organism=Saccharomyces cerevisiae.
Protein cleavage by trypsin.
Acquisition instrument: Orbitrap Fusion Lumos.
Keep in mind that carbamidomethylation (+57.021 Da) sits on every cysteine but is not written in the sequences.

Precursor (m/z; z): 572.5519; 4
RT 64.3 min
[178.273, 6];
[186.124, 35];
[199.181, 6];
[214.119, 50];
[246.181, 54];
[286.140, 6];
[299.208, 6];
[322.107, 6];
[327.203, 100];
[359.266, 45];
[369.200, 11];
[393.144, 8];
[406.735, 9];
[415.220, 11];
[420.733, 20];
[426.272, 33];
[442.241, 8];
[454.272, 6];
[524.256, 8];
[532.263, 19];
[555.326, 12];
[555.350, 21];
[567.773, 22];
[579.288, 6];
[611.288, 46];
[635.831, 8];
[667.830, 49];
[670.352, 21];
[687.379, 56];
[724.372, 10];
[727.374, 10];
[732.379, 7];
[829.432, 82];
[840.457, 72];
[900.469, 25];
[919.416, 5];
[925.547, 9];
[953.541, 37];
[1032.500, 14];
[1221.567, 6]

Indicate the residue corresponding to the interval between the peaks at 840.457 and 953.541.
Taking the difference yields 113.084, in agreement with leucine or isoleucine (L/I), residue mass 113.084.

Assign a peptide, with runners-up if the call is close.
DRGIIDK[Acetyl]IISSM[Oxidation]APSIYGHR
Confidence in the match: 90%

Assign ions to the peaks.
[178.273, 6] unassigned;
[186.124, 35] unassigned;
[199.181, 6] unassigned;
[214.119, 50] unassigned;
[246.181, 54] unassigned;
[286.140, 6] internal DK[Acetyl];
[299.208, 6] unassigned;
[322.107, 6] internal SSM[Oxidation];
[327.203, 100] unassigned;
[359.266, 45] unassigned;
[369.200, 11] y3;
[393.144, 8] internal SSM[Oxidation]A;
[406.735, 9] unassigned;
[415.220, 11] y7++;
[420.733, 20] b7++;
[426.272, 33] unassigned;
[442.241, 8] b4;
[454.272, 6] unassigned;
[524.256, 8] y9++;
[532.263, 19] y4;
[555.326, 12] b5;
[555.350, 21] unassigned;
[567.773, 22] y10++;
[579.288, 6] y11-CH4SO++;
[611.288, 46] y11++;
[635.831, 8] y12-CH4SO++;
[667.830, 49] y12++;
[670.352, 21] b6;
[687.379, 56] unassigned;
[724.372, 10] y13++;
[727.374, 10] unassigned;
[732.379, 7] y6;
[829.432, 82] y7;
[840.457, 72] b7;
[900.469, 25] y8;
[919.416, 5] unassigned;
[925.547, 9] a8;
[953.541, 37] b8;
[1032.500, 14] unassigned;
[1221.567, 6] y11